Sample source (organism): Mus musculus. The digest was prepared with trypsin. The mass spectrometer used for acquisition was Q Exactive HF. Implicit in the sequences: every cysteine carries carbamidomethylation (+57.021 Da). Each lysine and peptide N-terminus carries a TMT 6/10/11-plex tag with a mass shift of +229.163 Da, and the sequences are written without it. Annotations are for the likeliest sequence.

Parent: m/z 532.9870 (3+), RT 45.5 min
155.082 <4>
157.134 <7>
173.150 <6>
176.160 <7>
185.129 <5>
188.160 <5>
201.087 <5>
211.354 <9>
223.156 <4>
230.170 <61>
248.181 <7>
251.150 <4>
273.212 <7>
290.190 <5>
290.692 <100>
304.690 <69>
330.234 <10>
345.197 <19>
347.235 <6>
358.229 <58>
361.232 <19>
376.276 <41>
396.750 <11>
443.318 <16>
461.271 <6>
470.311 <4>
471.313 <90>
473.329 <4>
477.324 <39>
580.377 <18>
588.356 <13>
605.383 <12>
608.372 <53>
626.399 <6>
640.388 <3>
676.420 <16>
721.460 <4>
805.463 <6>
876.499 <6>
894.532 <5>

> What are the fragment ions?
157.134 internal LA-28; 185.129 internal LA; 201.087 internal AE; 223.156 internal LH-28; 230.170 whole tag; 251.150 internal LH; 304.690 b3^2+; 330.234 a1; 358.229 b1; 361.232 b4^2+; 376.276 y1; 396.750 b5^2+; 443.318 a2; 461.271 b6^2+; 471.313 b2; 477.324 y2; 580.377 a3; 588.356 y3-17; 605.383 y3; 608.372 b3; 676.420 y4; 721.460 b4; 805.463 y5; 876.499 y6

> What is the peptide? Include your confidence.
  QLHLAEAQTK: 99%

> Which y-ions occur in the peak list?
y1, y2, y3, y4, y5 and y6.

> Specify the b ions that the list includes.
b1, b2, b3, b4, b5 and b6.

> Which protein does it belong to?
Ribosome-binding protein 1 (Rrbp1, Q99PL5), residues 1255 to 1264.

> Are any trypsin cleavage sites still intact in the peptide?
No missed cleavages.